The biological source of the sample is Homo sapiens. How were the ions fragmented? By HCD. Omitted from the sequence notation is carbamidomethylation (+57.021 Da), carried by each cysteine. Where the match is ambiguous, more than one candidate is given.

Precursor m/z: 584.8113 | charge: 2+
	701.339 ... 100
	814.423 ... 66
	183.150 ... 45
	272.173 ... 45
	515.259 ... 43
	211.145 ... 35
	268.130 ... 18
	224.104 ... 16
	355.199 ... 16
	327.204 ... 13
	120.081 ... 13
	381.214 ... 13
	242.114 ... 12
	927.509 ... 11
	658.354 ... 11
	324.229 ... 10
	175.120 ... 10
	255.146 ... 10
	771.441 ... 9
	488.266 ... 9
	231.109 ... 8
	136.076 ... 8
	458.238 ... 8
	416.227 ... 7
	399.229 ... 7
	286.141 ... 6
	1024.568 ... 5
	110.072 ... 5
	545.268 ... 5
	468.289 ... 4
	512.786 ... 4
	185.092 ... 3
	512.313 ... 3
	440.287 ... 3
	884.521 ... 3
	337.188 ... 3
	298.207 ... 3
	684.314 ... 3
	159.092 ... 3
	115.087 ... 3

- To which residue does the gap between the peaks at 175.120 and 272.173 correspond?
  The residue mass of proline (P) is 97.053, which matches the gap of 97.053.

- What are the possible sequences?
  GSPIIWGGEPR (confidence 99%)

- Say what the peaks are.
  y_1 175.120
y_2 272.173
y_4 458.238
y_5 515.259
y_6 701.339
y_7 814.423
y_8 927.509
y_9 1024.568
y_9²⁺ 512.786
b_3 242.114
b_4 355.199
y_2-NH3 255.146
y_6-NH3 684.314
b_3-H2O 224.104
b_4-H2O 337.188
a_4 327.204
internal PI-CO 183.150
internal SP 185.092
internal PI 211.145
internal PII 324.229
immonium W 159.092